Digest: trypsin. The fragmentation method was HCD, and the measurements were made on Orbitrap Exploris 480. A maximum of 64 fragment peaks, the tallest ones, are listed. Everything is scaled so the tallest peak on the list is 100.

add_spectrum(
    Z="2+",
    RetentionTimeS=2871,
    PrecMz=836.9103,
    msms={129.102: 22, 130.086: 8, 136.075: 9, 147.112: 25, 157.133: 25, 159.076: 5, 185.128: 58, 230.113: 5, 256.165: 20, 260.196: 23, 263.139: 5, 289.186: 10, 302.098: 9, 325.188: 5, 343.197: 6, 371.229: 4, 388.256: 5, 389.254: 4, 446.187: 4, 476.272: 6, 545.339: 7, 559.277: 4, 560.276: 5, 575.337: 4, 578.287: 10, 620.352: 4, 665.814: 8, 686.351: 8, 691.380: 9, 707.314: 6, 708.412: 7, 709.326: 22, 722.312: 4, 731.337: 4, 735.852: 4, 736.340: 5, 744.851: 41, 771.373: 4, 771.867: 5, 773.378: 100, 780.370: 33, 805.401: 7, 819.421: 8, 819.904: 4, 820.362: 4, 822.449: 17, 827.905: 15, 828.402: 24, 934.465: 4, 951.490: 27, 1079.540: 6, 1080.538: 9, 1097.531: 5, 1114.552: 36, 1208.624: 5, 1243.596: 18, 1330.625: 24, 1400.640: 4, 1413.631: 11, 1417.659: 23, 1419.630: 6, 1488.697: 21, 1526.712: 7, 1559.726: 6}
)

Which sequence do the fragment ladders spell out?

The precursor appears at m/z 836.9103 with charge 2+; its neutral mass is 1671.806 Da.

y ladder from the C-terminus, baseline water + proton = 19.018:
y1 147.112: +128.094 = K
y2 260.196: +113.084 = L/I
y4 545.339: +285.143 = possibly E + R, or V + W
y6 822.449: +277.110 = possibly N + Y
y7 951.490: +129.041 = E
y8 1114.552: +163.062 = Y
y9 1243.596: +129.044 = E
y10 1330.625: +87.029 = S
y11 1417.659: +87.034 = S
y12 1488.697: +71.038 = A
y13 1559.726: +71.029 = A
Last y -> MH+ (whole peptide): 113.09 = L/I

b ions: N-terminus first, starting mass one proton (1.007):
b2 185.128: +184.121 = possibly A + L/I
b3 256.165: +71.037 = A
b4 343.197: +87.032 = S
b6 559.277: +216.080 = possibly D + T, or E + S
b ion 1413.631: +854.354 = an unread stretch
b ion 1526.712: +113.081 = L/I
From the final b ion to the whole peptide (MH+ minus water): 128.09 = K

The steps fix LAASSEYE{277.110}{285.143}LK, where a mass stands for residues that they leave open. L = Leu or Ile.

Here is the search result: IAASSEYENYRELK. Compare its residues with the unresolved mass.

NY accounts for the 277.110 gap (calc. 277.106).
RE accounts for the 285.143 gap (calc. 285.144).
Total: 1671.810 Da calculated, 1671.806 Da from the precursor.

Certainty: 99%
Annotated peaks:
- 185.128: b2
- 744.851: y12²⁺
- 1114.552: y8
- 780.370: y13²⁺
- 951.490: y7
- 157.133: a2
- 147.112: y1
- 1330.625: y10
- 828.402: p-NH3²⁺
- 1417.659: y11
- 260.196: y2
- 709.326: y11²⁺
- 129.102: y1-H2O
- 1488.697: y12
- 256.165: b3
- 1243.596: y9
- 822.449: y6
- 827.905: p-H2O²⁺
- 1413.631: b12
- 691.380: y5-NH3
- 136.075: imm Y
- 130.086: y1-NH3
- 665.814: y10²⁺
- 1526.712: b13
- 545.339: y4
- 707.314: b12²⁺
- 1559.726: y13
- 343.197: b4
- 325.188: b4-H2O
- 159.076: internal-AS
- 230.113: internal-AAS
- 736.340: y12-NH3²⁺
- 1097.531: y8-NH3
- 559.277: b6
- 735.852: y12-H2O²⁺
- 771.373: y13-H2O²⁺
- 1400.640: y11-NH3
- 934.465: y7-NH3
- 371.229: y3-H2O